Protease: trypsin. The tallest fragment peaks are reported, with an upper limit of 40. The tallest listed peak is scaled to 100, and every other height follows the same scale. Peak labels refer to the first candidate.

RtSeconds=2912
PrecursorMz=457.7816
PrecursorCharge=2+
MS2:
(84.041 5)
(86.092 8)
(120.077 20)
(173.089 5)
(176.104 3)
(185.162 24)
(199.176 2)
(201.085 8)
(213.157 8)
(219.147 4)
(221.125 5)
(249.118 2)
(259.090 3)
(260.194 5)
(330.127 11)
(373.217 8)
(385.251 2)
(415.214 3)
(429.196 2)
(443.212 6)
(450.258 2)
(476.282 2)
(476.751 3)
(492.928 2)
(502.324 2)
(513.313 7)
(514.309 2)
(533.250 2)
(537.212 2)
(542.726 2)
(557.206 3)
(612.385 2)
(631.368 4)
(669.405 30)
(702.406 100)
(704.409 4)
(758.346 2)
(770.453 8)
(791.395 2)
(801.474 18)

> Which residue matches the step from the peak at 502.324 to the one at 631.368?
gap=129.044; residue=glutamate (E); residue mass=129.043

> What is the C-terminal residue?
Lysine, K.

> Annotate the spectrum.
m/z 260.194: y2 +IK
m/z 502.324: y4 +EI
m/z 631.368: y5 +E
m/z 702.406: y6 +A
m/z 801.474: y7 +V
m/z 330.127: int. AEE
m/z 429.196: int. VAEE
m/z 443.212: int. AEEI

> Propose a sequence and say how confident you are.
  LVAEEIIK (99%)

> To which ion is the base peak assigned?
The signal at m/z 702.406 corresponds to y6, namely the last 6 residues (AEEIIK), charge 1+.

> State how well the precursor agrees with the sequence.
The deviation from the calculated m/z of 457.7815 is +0.2 ppm.

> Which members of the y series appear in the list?
y2, y4, y5, y6 and y7.

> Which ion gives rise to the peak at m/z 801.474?
That peak, m/z 801.474, is y7: the last 7 residues (VAEEIIK), charge 1+.